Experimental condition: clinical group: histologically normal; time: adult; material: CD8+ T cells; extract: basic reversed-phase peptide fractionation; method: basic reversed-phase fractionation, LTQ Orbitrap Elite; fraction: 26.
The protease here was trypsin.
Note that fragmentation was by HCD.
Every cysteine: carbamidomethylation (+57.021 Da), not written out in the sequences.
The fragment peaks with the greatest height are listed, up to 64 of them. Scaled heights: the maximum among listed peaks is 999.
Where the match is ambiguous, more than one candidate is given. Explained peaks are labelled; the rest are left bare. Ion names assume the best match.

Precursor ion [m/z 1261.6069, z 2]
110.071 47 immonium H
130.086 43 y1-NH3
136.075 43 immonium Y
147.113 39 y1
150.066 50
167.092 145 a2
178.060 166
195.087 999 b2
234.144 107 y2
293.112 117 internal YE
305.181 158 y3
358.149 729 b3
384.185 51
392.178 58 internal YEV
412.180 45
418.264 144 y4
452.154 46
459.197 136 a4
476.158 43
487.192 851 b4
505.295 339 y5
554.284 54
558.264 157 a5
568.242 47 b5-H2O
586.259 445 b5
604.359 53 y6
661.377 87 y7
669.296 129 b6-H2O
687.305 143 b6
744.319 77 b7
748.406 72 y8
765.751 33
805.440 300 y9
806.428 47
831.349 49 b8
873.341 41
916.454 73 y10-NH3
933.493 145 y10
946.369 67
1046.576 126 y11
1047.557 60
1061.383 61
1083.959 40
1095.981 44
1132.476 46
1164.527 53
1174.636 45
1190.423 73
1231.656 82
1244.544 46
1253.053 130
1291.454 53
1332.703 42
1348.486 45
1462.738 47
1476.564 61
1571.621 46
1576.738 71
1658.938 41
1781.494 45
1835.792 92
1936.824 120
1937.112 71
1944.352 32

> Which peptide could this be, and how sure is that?
GHYEVTGSDDETGKLQGSGVSLASK (99%)

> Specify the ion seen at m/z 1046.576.
The ion y11 gives the peak at m/z 1046.576; it corresponds to the last 11 residues (LQGSGVSLASK), charge 1+.

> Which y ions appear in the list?
y1, y2, y3, y4, y5, y6, y7, y8, y9, y10 and y11.

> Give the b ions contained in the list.
b2, b3, b4, b5, b6, b7 and b8.